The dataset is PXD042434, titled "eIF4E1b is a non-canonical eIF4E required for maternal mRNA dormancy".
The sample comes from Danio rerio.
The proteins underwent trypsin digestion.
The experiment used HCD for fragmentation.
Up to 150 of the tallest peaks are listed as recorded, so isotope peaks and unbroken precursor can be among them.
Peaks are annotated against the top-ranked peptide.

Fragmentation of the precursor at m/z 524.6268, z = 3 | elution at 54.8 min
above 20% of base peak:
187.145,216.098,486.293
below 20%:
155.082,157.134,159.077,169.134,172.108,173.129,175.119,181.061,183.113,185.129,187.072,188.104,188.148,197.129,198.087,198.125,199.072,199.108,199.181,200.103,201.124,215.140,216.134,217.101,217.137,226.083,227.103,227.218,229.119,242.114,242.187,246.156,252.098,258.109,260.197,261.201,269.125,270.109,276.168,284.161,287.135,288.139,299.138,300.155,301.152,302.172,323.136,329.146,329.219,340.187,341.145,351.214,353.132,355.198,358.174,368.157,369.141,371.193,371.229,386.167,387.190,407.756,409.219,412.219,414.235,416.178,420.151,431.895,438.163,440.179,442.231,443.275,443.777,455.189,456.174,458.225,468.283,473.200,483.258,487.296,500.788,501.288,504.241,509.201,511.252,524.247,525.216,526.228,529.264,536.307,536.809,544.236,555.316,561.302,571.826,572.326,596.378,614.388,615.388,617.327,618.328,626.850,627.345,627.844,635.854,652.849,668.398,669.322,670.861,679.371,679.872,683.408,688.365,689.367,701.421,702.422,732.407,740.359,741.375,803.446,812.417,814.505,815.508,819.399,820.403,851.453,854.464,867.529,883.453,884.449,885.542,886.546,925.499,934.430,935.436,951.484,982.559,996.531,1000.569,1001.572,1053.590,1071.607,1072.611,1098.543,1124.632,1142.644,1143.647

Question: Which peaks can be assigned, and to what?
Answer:
y2 +LK: 260.20
y4 +PE: 486.29
y5 +K: 614.39
y6 +S: 701.42
y6++: 351.21
y7 +L: 814.51
y7++: 407.76
y8 +A: 885.54
y8++: 443.28
y9 +D: 1000.57
y9++: 500.79
y10 +A: 1071.61
y10++: 536.31
y11 +A: 1142.64
y11++: 571.83
y12++ +Q: 635.85
y13++ +S: 679.37
b2 +TL: 215.14
b3 +S: 302.17
y2-H2O: 242.19
y3-H2O: 371.23
y4-H2O: 468.28
y5-H2O: 596.38
y6-H2O: 683.41
y8-H2O: 867.53
y9-H2O: 982.56
y10-H2O: 1053.59
y11-H2O: 1124.63
y12-H2O++: 626.85
y12-NH3++: 627.35
y13-NH3++: 670.86
b2-H2O: 197.13
b3-H2O: 284.16
b4-H2O: 412.22
b5-H2O: 483.26
b7-H2O: 669.32
b8-H2O: 740.36
a2: 187.15
int. AL-CO: 157.13
int. AD-CO: 159.08
int. QA-CO: 172.11
int. LS-CO: 173.13
int. LS-H2O: 183.11
int. AL: 185.13
int. AD: 187.07
int. SQ-CO: 188.10
int. SQ-H2O: 198.09
int. SK-H2O: 198.13
int. PE-CO: 199.11
int. QA: 200.10
int. LS: 201.12
int. SQ: 216.10
int. SK: 216.13
int. PE: 227.10
int. AAD: 258.11
int. SQA-H2O: 269.13
int. SQA: 287.14
int. DAL: 300.16
int. AADA: 329.15
int. LSK: 329.22
int. PEL: 340.19
int. KPE: 355.20
int. SQAA: 358.17
int. ADAL: 371.19
int. QAAD: 386.17
int. DALS: 387.19
int. SKPE: 442.23
a2 M+1: 188.15
int. SQ M+1: 217.10
int. SK M+1: 217.14
y2 M+1: 261.20
int. SQA M+1: 288.14
y8++ M+1: 443.78
y4 M+1: 487.30
y9++ M+1: 501.29
y10++ M+1: 536.81
y11++ M+1: 572.33
y5 M+1: 615.39
y12-NH3++ M+1: 627.84
y13++ M+1: 679.87
y6 M+1: 702.42
y7 M+1: 815.51
y8 M+1: 886.55
y9 M+1: 1001.57
y10 M+1: 1072.61
y11 M+1: 1143.65

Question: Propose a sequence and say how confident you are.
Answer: TLSQAADALSKPELK - 99%

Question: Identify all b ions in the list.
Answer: b2 and b3.

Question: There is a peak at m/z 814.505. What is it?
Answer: For m/z 814.505, the assignment is y7: the last 7 residues (LSKPELK), charge 1+.

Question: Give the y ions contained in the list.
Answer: y2, y4, y5, y6, y7, y8, y9, y10, y11, y12 and y13.

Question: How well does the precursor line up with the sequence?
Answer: The expected m/z is 524.6262, making the error +1.2 ppm.